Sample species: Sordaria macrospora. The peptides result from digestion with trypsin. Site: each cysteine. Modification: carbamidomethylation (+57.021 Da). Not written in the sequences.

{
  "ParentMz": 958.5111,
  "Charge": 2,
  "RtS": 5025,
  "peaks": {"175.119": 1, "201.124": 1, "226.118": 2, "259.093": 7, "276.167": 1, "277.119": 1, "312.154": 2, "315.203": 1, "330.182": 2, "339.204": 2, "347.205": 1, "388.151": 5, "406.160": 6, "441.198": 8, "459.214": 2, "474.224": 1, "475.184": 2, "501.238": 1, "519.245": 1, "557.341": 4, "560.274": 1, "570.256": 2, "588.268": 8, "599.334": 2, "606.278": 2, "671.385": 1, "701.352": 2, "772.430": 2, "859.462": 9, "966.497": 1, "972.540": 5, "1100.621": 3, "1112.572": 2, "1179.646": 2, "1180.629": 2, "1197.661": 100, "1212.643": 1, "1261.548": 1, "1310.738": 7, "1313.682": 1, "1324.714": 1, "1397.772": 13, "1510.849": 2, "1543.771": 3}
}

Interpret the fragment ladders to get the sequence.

The neutral mass calculated from the precursor m/z 958.5111 and charge 2+ is 1915.008 Da.

For the y series, read from the C-terminus and start from water plus a proton (19.018):
y1 175.119: +156.101 = R
y2 276.167: +101.048 = T
y3 347.205: +71.038 = A
y5 557.341: +210.136 = a gap that fits L/I + P (order open)
y6 671.385: +114.044 = N
y7 772.430: +101.045 = T
y8 859.462: +87.032 = S
y9 972.540: +113.078 = L/I
y11 1197.661: +225.121 = a gap that fits P + Q (order open)
y12 1310.738: +113.077 = L/I
y13 1397.772: +87.034 = S
y14 1510.849: +113.077 = L/I
Subtracting the last y ion from MH+: 405.17 = unidentified residues

The b ions, taken from the N-terminus, build up from a proton (1.007):
b2 259.093: +258.086 = perhaps E + E
b3 406.160: +147.067 = F
b4 519.245: +113.085 = L/I
b5 606.278: +87.033 = S

From these steps alone: <258.086>FLSL<225.121>LSTN<210.136>ATR. Leu and Ile weigh the same, so both are written L.

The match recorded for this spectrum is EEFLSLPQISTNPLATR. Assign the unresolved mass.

258.086: EE, 258.085 by calculation
225.121: PQ, 225.111 by calculation
210.136: PL, 210.137 by calculation
The whole peptide comes to 1915.005 Da, against 1915.008 measured.

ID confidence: confident, 99%
Fragment assignments:
y1+ 175.119
internal-LS 201.124
internal-PQ 226.118
b2+ 259.093
y2+ 276.167
internal-EF 277.119
y3-NH3+ 330.182
internal-LPQ 339.204
y3+ 347.205
b3-H2O+ 388.151
b3+ 406.160
b4-H2O+ 501.238
b4+ 519.245
y5+ 557.341
b5-H2O+ 588.268
y11++ 599.334
b5+ 606.278
y6+ 671.385
b6-H2O+ 701.352
y7+ 772.430
y8+ 859.462
y9+ 972.540
y11-H2O+ 1179.646
y11-NH3+ 1180.629
y11+ 1197.661
y12+ 1310.738
y13+ 1397.772
y14+ 1510.849